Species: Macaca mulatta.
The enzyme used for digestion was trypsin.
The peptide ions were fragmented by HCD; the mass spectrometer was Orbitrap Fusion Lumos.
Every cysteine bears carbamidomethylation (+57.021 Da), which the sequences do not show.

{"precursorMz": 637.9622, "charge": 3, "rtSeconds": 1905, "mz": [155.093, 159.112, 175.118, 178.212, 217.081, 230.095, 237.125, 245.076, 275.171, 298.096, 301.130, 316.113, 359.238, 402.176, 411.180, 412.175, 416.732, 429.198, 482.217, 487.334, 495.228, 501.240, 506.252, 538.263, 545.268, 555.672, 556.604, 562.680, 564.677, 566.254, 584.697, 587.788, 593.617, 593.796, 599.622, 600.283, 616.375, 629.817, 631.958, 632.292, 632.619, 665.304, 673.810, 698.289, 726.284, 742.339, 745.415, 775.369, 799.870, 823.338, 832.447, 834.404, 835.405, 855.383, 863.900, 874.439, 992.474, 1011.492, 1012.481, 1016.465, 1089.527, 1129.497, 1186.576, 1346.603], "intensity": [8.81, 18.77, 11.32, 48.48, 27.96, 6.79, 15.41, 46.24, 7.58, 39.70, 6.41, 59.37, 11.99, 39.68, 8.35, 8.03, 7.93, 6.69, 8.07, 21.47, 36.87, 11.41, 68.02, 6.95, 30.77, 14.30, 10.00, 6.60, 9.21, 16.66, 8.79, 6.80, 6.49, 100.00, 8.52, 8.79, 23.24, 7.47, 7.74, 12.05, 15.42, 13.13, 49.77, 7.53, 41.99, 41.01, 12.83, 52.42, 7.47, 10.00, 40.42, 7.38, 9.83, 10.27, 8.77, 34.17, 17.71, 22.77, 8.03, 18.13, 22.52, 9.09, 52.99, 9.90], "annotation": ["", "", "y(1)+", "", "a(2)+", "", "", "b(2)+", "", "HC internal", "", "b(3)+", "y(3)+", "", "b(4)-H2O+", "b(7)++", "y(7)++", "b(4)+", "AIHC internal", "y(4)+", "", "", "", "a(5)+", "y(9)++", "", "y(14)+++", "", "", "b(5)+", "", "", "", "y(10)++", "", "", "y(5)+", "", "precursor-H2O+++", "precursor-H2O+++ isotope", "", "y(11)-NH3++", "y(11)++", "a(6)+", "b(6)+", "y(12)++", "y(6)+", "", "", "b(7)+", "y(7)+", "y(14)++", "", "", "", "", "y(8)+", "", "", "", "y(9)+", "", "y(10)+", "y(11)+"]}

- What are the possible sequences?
  DEAIHCPPCSEEKLAR
Assignment confidence: 99%